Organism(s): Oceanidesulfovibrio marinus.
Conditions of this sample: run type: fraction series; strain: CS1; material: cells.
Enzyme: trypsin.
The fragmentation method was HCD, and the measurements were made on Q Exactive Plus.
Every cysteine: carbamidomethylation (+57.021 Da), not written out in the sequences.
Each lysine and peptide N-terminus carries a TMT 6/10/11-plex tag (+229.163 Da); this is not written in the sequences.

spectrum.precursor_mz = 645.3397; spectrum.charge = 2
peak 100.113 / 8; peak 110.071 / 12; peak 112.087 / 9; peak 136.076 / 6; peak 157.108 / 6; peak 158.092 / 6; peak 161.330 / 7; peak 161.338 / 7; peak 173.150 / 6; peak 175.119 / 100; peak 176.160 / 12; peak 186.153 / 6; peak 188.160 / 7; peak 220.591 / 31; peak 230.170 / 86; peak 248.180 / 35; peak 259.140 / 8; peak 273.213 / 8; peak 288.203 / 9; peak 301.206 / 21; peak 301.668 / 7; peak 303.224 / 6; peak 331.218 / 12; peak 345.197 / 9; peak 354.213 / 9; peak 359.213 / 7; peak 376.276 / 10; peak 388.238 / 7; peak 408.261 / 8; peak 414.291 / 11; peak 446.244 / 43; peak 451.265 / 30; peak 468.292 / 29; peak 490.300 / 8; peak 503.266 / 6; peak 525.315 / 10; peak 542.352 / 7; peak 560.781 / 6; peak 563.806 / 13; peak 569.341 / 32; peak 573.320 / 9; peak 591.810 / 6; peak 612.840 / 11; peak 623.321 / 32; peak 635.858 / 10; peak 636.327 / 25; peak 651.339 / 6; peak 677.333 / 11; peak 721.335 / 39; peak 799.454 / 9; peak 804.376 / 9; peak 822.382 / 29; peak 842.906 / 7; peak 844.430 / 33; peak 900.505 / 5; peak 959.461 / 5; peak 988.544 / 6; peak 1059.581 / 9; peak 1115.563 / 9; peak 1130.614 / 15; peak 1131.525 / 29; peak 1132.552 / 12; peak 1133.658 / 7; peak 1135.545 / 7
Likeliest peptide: TDGW[+31.9898]TPPVR - probable
Calculated monoisotopic mass: 1288.6615 Da; Share of listed intensity explained: 52%; Backbone bonds with an ion: 6 of 8; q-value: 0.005; From protein: glutamate synthase (NADPH) (DQK91_01380, A0A6P1ZLD3); Protein's organism: Oceanidesulfovibrio marinus
Ion assignments:
y1+	175.119
whole tag	230.170
b2+	446.244
b4+	721.335
y7+	844.430
y5+	569.341
y4-NH3+	451.265
y4+	468.292
b5+	822.382
prec-H2O++	636.327
b1+	331.218
b5-H2O+	804.376
immonium R-NH3	112.087
b8+	1115.563
y3-NH3+	354.213
y1-H2O+	157.108
y1-NH3+	158.092
b3+	503.266
a1+	303.224
y8+	959.461